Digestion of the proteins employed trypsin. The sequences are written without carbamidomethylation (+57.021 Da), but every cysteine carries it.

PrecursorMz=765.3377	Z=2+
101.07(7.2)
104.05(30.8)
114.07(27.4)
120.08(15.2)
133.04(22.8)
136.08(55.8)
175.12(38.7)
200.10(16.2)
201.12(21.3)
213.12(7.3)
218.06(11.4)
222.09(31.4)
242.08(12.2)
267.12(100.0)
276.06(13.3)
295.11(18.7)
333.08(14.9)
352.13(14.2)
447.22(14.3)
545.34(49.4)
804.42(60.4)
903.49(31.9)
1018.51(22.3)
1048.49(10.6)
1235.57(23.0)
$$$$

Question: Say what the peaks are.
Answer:
  267.12 a2
  804.42 y8
  136.08 imm. Y
  545.34 y5
  175.12 y1
  903.49 y9
  104.05 imm. M
  1235.57 y12
  133.04 imm. C(cam)
  1018.51 y10
  201.12 internal-SL
  295.11 b2
  333.08 internal-GCD
  352.13 b3
  276.06 internal-CD
  218.06 internal-GC

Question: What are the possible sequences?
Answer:
#1 MYGCDVGSDGSLLR | 0.99

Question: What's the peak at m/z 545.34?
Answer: m/z 545.34 is assigned as y5, that is, the last 5 residues (GSLLR), charge 1+.

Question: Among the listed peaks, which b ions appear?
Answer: b2 and b3.

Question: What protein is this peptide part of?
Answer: Class I histocompatibility antigen, Non-RT1.A alpha-1 chain (RT1-Aw2, P15978), residues 122 to 135 (shared; other genes: 21).